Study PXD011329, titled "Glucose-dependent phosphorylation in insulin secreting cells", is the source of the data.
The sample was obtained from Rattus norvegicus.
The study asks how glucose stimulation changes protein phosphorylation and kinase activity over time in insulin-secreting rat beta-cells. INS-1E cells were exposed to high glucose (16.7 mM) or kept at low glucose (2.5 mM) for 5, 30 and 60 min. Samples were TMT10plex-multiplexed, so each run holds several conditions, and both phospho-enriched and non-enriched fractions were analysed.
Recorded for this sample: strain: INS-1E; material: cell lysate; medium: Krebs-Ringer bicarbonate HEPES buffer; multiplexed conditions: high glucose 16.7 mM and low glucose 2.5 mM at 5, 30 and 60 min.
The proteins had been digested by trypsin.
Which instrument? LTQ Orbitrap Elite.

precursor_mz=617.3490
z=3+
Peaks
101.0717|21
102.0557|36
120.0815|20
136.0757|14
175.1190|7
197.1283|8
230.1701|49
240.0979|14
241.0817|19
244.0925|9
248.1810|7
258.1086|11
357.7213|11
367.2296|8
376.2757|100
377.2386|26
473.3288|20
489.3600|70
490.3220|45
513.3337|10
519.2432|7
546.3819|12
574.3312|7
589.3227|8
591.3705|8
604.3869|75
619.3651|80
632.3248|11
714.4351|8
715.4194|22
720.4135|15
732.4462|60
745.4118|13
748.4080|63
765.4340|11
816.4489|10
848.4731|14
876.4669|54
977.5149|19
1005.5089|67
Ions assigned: imm Q at 101.0717, imm E at 102.0557, imm F at 120.0815, cleaved tag at 230.1701, EQ-H2O internal at 240.0979, QD internal at 244.0925, EQ internal at 258.1086, y4-H2O²⁺ at 357.7213, y1 at 376.2757, b1 at 377.2386, y2 at 489.3600, b2 at 490.3220, a3 at 591.3705, y3 at 604.3869, b3 at 619.3651, y4-H2O at 714.4351, y4-NH3 at 715.4194, a4 at 720.4135, y4 at 732.4462, b4 at 748.4080, a5 at 848.4731, b5 at 876.4669, a6 at 977.5149, b6 at 1005.5089
Possible sequences:
1. (+229.16)-FLEEQEIQDLK(+229.16)	very high
Mods: a TMT 6/10/11-plex tag on the N-terminus and a TMT 6/10/11-plex tag on K11
Molecular formula: C78[13C]8H138N16[15N]2O26
Theoretical neutral mass: 1849.0239 Da
Explained intensity: 84%
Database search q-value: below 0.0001
Protein: 6-phosphofructo-2-kinase/fructose-2,6-bisphosphatase 2 (Pfkfb2, Q9JJH5)
Residues: 291-301
Neutral mass: 1849.025 Da